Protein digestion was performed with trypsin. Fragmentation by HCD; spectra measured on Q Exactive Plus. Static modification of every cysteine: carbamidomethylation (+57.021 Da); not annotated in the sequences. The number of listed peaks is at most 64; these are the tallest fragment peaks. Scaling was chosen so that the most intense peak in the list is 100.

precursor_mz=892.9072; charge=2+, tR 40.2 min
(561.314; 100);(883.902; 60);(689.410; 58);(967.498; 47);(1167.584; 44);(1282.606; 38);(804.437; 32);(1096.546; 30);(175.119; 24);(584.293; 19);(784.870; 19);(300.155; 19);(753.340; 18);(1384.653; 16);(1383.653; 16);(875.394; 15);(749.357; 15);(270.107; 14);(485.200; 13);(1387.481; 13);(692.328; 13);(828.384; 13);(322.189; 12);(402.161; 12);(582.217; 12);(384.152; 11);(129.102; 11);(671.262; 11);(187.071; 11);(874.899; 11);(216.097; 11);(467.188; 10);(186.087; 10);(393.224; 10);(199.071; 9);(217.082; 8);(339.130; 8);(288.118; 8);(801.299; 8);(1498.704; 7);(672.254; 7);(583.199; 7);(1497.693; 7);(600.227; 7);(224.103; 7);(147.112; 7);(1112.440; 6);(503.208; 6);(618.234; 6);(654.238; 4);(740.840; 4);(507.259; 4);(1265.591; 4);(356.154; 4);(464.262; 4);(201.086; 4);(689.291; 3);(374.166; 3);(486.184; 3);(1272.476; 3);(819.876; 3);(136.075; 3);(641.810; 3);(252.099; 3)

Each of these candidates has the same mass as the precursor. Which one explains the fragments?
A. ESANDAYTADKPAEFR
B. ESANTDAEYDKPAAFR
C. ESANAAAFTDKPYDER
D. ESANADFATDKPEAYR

B
The b and y ion matches total 11 for A, 24 for B, 10 for C and 10 for D.

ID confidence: confident
Annotation:
y5	561.31
p-H2O(2+)	883.90
y6	689.41
y8	967.50
y10	1167.58
y11	1282.61
y7	804.44
y9	1096.55
y1	175.12
y10(2+)	584.29
y14(2+)	784.87
y12 iso1	1384.65
y12	1383.65
y13(2+)	749.36
b3-H2O	270.11
b5-H2O	485.20
y12(2+)	692.33
y15(2+)	828.38
y2	322.19
b4	402.16
b4-H2O	384.15
b7-H2O	671.26
internal-DA	187.07
internal-NT	216.10
internal-AN	186.09
y3	393.22
b2-H2O	199.07
b2	217.08
b3	288.12
y13 iso1	1498.70
b7-NH3	672.25
y13	1497.69
b6-H2O	600.23
b5	503.21
b6	618.23
y13-NH3(2+)	740.84
y11-NH3	1265.59
y4	464.26
internal-AE	201.09
a4	374.17
b5-NH3	486.18
y15-NH3(2+)	819.88
Imm-Y	136.08
y11(2+)	641.81